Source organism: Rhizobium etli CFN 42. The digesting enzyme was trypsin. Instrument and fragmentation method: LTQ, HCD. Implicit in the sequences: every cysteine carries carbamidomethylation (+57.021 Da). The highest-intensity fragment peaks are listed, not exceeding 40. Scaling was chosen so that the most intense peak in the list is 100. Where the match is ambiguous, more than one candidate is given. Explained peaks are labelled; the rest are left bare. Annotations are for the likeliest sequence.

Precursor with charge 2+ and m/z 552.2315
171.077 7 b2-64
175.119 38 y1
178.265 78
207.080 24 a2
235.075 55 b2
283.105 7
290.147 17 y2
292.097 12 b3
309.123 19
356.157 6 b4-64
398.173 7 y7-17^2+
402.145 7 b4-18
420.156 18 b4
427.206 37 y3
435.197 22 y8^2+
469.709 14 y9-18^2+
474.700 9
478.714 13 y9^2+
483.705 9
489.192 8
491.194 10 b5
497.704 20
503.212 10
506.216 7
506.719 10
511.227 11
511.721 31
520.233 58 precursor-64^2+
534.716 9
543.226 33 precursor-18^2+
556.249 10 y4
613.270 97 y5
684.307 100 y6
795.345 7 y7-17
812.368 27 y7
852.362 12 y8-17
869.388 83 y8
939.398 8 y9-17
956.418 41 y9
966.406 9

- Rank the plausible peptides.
  M[+15.9949]SGQAGEHDR (confident, 99%)

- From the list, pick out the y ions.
  y1, y2, y3, y4, y5, y6, y7, y8 and y9.